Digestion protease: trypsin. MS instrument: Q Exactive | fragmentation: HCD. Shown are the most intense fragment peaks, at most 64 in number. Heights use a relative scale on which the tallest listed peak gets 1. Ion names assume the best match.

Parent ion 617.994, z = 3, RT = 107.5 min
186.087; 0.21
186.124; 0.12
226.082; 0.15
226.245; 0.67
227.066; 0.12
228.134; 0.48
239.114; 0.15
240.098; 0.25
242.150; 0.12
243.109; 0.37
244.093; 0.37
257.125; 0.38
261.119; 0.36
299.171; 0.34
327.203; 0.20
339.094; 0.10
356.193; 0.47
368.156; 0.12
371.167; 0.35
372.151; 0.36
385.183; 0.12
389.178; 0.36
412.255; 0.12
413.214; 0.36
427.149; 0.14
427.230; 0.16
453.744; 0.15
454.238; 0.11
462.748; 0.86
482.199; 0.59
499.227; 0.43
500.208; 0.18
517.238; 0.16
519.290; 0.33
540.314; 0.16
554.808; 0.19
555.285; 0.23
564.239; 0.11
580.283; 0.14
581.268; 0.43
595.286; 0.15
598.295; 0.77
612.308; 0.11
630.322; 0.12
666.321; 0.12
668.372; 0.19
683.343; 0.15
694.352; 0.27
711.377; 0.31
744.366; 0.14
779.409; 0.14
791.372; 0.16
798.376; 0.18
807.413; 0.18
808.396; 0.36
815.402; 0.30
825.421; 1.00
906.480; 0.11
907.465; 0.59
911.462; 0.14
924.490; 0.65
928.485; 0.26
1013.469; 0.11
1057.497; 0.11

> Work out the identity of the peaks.
261.119: y2, 389.178: y3, 517.238: y4, 630.322: y5, 744.366: y6, 815.402: y7, 928.485: y8, 243.109: b2, 499.227: b5, 598.295: b6, 711.377: b7, 825.421: b8, 924.490: b9, 244.093: y2-17, 371.167: y3-18, 372.151: y3-17, 500.208: y4-17, 798.376: y7-17, 911.462: y8-17, 226.082: b2-17, 482.199: b5-17, 580.283: b6-18, 581.268: b6-17, 694.352: b7-17, 807.413: b8-18, 808.396: b8-17, 906.480: b9-18, 907.465: b9-17, 186.087: internal-NA, 228.134: internal-LN, 242.150: internal-LQ, 257.125: internal-QQ, 299.171: internal-IAN, 327.203: internal-VLN, 356.193: internal-NLQ, 385.183: internal-QQQ, 412.255: internal-IANL, 427.230: internal-ANLQ

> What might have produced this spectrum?
- QNANAVLNVIANLQQQN, 0.99

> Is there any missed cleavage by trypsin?
None were missed.

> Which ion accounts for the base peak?
m/z 825.421, ion b8, the first 8 residues (QNANAVLN), charge 1+.

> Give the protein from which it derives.
Aspartyl protease AED3 (AED3, O04496), residues 413 to 429.